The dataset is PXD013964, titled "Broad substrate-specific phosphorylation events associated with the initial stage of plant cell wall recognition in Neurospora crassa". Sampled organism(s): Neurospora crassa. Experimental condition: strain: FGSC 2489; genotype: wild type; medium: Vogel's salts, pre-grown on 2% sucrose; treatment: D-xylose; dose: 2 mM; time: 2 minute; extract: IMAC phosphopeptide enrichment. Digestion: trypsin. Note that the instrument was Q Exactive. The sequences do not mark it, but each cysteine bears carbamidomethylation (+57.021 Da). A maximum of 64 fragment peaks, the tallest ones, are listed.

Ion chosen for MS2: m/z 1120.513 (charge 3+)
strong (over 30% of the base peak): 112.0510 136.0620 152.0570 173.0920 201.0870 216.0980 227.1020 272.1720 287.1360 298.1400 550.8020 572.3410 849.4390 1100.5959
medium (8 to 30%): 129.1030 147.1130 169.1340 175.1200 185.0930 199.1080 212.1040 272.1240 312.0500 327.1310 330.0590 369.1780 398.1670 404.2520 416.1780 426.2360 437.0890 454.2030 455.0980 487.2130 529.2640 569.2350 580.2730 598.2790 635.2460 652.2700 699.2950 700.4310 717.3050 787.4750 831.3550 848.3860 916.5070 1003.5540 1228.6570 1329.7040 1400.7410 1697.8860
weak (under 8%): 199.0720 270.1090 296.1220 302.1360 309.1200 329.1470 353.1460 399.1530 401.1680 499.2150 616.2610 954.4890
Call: AESQAETPNNQDT(ph)PVPEAATGAPSESKPATGVK (0.95)
Formula: C136H220N39O58P
Calculated mass: 3358.5202 Da
Protein: DNA primase (NCU02232, Q7S4G2)
What each peak is: y1 = 147.1130; y4 = 404.2520; y6 = 572.3410; y7 = 700.4310; y8 = 787.4750; y9 = 916.5070; y11 = 1100.5959; y11^2 = 550.8020; y13 = 1228.6570; y14 = 1329.7040; y15 = 1400.7410; y18 = 1697.8860; y18^2 = 849.4390; b2 = 201.0870; b4 = 416.1780; b5 = 487.2130; b6 = 616.2610; b7 = 717.3050; y1-H2O = 129.1030; b3-H2O = 270.1090; b4-H2O = 398.1670; b4-NH3 = 399.1530; b7-H2O = 699.2950; a2 = 173.0920; internal PS = 185.0930; internal TP = 199.1080; internal PN = 212.1040; internal SQ = 216.0980; internal PE = 227.1020; internal EAA = 272.1240; internal SQA = 287.1360; internal PEA = 298.1400; internal AET = 302.1360; internal QAE = 329.1470; internal PEAA = 369.1780; internal PSES = 401.1680; internal PATGV = 426.2360; internal PNNQ = 454.2030; internal PSESK = 529.2640; internal PNNQD = 569.2350